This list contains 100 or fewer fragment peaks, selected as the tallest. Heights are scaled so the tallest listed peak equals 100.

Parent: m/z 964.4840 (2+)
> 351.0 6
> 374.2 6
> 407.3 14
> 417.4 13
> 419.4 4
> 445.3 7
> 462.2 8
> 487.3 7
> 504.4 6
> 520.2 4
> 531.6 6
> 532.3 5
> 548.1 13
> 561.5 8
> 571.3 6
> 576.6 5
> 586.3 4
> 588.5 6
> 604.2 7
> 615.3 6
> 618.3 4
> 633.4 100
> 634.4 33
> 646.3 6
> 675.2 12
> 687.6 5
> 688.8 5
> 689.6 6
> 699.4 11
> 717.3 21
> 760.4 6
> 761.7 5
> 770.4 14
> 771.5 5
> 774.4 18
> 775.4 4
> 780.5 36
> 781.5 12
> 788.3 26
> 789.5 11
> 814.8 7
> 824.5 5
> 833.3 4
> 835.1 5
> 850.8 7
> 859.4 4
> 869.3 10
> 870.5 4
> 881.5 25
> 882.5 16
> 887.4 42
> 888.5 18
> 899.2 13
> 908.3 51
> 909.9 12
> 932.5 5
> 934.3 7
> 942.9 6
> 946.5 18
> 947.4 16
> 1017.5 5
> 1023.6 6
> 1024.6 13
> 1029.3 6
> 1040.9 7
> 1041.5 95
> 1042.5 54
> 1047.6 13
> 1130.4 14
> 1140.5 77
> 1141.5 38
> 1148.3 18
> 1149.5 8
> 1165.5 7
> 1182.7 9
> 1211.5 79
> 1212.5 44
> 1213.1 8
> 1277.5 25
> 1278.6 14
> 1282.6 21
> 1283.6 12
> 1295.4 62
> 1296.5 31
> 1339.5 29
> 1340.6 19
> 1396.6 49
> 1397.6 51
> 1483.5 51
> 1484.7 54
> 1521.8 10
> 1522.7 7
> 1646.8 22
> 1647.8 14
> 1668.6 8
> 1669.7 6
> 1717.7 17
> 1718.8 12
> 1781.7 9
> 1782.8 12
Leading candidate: LPAYSGGAAVC[Carbamidomethyl]TFPEFLK, near certain, 99%
Molecular formula: C90H134N20O25S; Precursor error: -0.8 ppm; Backbone bonds with an ion: 16 of 17; Residues whose order the peaks leave open: P14-E15
Matched peaks:
407.3 y3 +FLK
633.4 y5 +PE
780.5 y6 +F
881.5 y7 +T
1041.5 y8 +C[Carbamidomethyl]
1140.5 y9 +V
1211.5 y10 +A
1282.6 y11 +A
1339.5 y12 +G
1396.6 y13 +G
1483.5 y14 +S
1646.8 y15 +Y
1717.7 y16 +A
908.3 y17^2 +P
445.3 b4
532.3 b5 +S
646.3 b7 +GG
717.3 b8 +A
788.3 b9 +A
887.4 b10 +V
1047.6 b11 +C[Carbamidomethyl]
1148.3 b12 +T
1295.4 b13 +F
1521.8 b15 +PE
1668.6 b16 +F
1781.7 b17 +L
615.3 y5-H2O
1023.6 y8-H2O
1024.6 y8-NH3
571.3 b6-H2O
770.4 b9-H2O
869.3 b10-H2O
1029.3 b11-H2O
1130.4 b12-H2O
1277.5 b13-H2O
504.4 a5
618.3 a7
760.4 a9
634.4 y5 13C
771.5 b9-H2O 13C
781.5 y6 13C
789.5 b9 13C
882.5 y7 13C
888.5 b10 13C
1042.5 y8 13C
1141.5 y9 13C
1149.5 b12 13C
1212.5 y10 13C
1278.6 b13-H2O 13C
1283.6 y11 13C
1296.5 b13 13C
1340.6 y12 13C
1397.6 y13 13C
1484.7 y14 13C
1522.7 b15 13C
1647.8 y15 13C
1669.7 b16 13C
1718.8 y16 13C
1782.8 b17 13C

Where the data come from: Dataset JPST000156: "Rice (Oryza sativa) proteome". Sample: Oryza sativa. Conditions of this sample: material: undifferentiated cultured cells; extract: tryptic digest. Digestion protease: trypsin. Mass spectrometer: LTQ Orbitrap. Fragment tolerance: 0.5 m/z.